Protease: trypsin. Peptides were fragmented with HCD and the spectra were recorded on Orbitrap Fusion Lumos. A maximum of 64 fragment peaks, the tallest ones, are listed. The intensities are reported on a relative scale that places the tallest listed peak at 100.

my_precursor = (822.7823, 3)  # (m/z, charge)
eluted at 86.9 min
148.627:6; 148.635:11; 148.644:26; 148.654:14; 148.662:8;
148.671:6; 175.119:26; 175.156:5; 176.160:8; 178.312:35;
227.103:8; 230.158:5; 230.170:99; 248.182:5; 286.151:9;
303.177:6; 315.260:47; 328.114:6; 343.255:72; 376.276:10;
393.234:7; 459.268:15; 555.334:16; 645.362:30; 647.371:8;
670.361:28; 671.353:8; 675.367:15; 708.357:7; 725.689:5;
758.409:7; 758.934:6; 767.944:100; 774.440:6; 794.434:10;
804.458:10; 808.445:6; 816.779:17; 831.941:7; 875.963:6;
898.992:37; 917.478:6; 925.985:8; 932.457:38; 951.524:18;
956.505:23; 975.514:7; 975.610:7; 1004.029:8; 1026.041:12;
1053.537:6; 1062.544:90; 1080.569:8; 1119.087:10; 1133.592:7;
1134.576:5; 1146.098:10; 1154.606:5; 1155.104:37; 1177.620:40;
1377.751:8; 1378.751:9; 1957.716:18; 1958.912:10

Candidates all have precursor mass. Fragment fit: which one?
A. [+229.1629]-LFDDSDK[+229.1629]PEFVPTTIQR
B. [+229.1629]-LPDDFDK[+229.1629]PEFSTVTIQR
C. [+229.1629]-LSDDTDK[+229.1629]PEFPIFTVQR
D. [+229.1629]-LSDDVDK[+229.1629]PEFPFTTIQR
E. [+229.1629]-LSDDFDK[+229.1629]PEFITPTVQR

[+229.1629]-LPDDFDK[+229.1629]PEFSTVTIQR, choice B. Count the b and y ions that match: 6 for A, 20 for B, 4 for C, 6 for D and 4 for E.

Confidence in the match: very strong
Peak identities:
175.12 y1
303.18 y2
804.46 y7
951.52 y8
1080.57 y9
1177.62 y10
767.94 y11²⁺
898.99 y13²⁺
956.51 y14²⁺
1062.54 y16²⁺
343.26 b1
555.33 b3
670.36 b4
932.46 b6
645.36 b7²⁺
758.41 b9²⁺
831.94 b10²⁺
925.99 b12²⁺
975.51 b13²⁺
1026.04 b14²⁺
286.15 y2-NH3
758.93 y11-H2O²⁺
1053.54 y16-H2O²⁺
917.48 b12-NH3²⁺
315.26 a1
816.78 prec-H2O³⁺
227.10 internal PE
328.11 internal PDD
230.17 intact tag